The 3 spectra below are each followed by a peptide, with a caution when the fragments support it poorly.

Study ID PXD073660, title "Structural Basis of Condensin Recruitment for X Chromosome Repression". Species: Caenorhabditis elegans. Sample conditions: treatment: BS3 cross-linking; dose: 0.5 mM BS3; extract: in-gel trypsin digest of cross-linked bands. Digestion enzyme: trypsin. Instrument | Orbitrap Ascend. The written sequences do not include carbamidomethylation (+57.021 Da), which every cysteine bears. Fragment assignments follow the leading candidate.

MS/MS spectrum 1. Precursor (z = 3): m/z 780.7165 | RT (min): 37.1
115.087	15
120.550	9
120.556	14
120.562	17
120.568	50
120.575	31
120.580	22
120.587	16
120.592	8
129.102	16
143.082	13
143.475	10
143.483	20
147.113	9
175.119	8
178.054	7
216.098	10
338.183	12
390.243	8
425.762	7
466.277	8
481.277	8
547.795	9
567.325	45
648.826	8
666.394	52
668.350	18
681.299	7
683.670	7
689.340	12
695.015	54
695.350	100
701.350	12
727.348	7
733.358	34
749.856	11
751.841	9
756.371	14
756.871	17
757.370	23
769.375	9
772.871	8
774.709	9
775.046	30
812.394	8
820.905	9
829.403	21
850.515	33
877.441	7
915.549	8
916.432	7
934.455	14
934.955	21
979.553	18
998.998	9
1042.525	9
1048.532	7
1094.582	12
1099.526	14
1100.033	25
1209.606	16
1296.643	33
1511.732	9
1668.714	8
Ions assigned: y5 666.39 | y4 567.33 | y19³⁺ 733.36 | y7 850.52 | y11 1296.64 | prec-NH3³⁺ 775.05 | y19²⁺ M+1 1100.03 | y13²⁺ M+2 757.37 | y16²⁺ 934.96 | b8 829.40 | y8 979.55 | y13²⁺ M+1 756.87 | y10 1209.61 | a2 115.09 | y13²⁺ 756.37 | y19²⁺ 1099.53 | b2 143.08 | y9 1094.58 | y2 338.18 | int. SQ 216.10 | y13 1511.73 | y17²⁺ 999.00 | prec-H2O³⁺ 774.71 | y18²⁺ 1042.53 | y9²⁺ 547.80 | y3 466.28 | y6²⁺ 390.24 | y1 175.12 | y11²⁺ 648.83 | y8-H2O²⁺ 481.28 | y15²⁺ 877.44 | b13²⁺ 681.30 | b9 916.43 | y7²⁺ 425.76
Rank 1: AANSKDIQ[Deamidated]SQSDDEALVTKYR (80%); else AAN[Deamidated]SKDIQSQSDDEALVTKYR (10%)
The site of the modification is ambiguous.
Protein match: Mitotic chromosome and X-chromosome-associated protein mix-1 (mix-1, Q09591)

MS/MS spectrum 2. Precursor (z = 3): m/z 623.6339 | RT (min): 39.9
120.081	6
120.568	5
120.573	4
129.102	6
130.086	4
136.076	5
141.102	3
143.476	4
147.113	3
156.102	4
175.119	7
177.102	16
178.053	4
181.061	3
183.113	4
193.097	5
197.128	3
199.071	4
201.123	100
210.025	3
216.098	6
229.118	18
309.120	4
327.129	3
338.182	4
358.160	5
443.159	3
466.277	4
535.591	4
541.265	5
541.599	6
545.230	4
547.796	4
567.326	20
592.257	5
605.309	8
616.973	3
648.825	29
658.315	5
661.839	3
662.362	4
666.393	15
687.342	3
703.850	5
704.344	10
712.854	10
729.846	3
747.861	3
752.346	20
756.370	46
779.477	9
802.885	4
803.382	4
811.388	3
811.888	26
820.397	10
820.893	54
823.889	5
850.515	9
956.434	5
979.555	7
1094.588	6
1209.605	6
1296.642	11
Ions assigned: a2 201.12 | y14²⁺ 820.89 | y13²⁺ 756.37 | y11²⁺ 648.83 | y14-H2O²⁺ 811.89 | y4 567.33 | b2 229.12 | y5 666.39 | y11 1296.64 | y12-NH3²⁺ 704.34 | y12²⁺ 712.85 | y7 850.52 | y6 779.48 | y10²⁺ 605.31 | y8 979.56 | y1 175.12 | y9 1094.59 | y10 1209.61 | int. SQ 216.10 | y12-H2O²⁺ 703.85 | b3 358.16 | immonium Y 136.08 | y9²⁺ 547.80 | y3 466.28 | y2 338.18 | y13-NH3²⁺ 747.86
Rank 1: DIQ[Deamidated]SQSDDEALVTKYR (99%)
Chemical formula: C78H125N21O32 | Error: -0.0 ppm | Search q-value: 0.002 | Protein match: Mitotic chromosome and X-chromosome-associated protein mix-1 (mix-1, Q09591)

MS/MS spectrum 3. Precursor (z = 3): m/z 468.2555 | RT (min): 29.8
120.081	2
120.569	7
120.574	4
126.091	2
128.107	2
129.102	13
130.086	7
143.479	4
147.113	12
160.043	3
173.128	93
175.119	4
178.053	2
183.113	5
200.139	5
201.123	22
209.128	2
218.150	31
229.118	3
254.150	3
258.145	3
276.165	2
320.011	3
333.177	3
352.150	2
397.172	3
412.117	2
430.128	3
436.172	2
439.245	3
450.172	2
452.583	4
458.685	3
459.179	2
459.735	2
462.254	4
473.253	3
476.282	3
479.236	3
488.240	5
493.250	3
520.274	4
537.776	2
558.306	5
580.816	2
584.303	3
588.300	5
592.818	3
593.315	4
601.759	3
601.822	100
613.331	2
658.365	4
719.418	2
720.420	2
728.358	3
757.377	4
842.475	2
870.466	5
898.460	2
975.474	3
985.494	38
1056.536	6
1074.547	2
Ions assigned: y10²⁺ 601.82 | a2 173.13 | y2 218.15 | b2 201.12 | y1-H2O 129.10 | y1 147.11 | y1-NH3 130.09 | b2-H2O 183.11 | y2-H2O 200.14 | y9²⁺ 558.31 | prec-H2O³⁺ 462.25 | y11²⁺ 658.37 | b10²⁺ 593.32 | b10-H2O²⁺ 584.30 | y3 333.18 | int. EV 229.12 | y11³⁺ 439.25 | y10-H2O²⁺ 592.82 | y8²⁺ 473.25 | int. SK[Acetyl] 258.15 | immonium K(ac)-NH3 126.09
Rank 1: SLSK[Acetyl]DREVLDAK (85%); else something unlisted (15%)
Chemical formula: C59H103N17O22 | Error: -1.2 ppm | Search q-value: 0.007 | Protein match: Mitotic chromosome and X-chromosome-associated protein mix-1 (mix-1, Q09591)